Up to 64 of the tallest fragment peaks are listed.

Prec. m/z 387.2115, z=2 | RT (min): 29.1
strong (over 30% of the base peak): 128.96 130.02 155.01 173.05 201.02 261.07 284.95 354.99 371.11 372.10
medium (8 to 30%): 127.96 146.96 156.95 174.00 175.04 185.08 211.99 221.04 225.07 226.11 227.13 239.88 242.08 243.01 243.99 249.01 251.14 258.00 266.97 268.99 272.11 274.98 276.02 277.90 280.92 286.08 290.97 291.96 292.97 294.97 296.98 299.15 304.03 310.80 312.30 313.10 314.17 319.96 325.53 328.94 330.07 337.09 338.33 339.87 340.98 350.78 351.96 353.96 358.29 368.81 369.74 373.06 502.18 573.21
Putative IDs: {"AEAIQNK": 0.95}
PTMs: none; Theoretical neutral mass: 772.4079 Da; Precursor mass error: +0.7 ppm; Bonds covered: 4 of 6; Protein match: Spectrin beta chain, erythrocytic (SPTB, P11277); Residues the ladder does not order: A1-E2, I4-Q5
Labelled peaks: {"128.96": "y1-H2O", "146.96": "y1", "173.05": "a2", "201.02": "b2", "243.99": "a3 or y2-NH3", "261.07": "y2", "272.11": "b3", "371.11": "y3-H2O", "502.18": "y4", "573.21": "y5"}

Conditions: This sample is of Homo sapiens origin. Recorded for this sample: run type: fraction series; material: subcutaneous adipose tissue; fraction: gel slice 1. enzyme=trypsin. Recorded on Orbitrap Fusion Lumos. Low-resolution MS/MS; allow 0.5 m/z on fragment masses.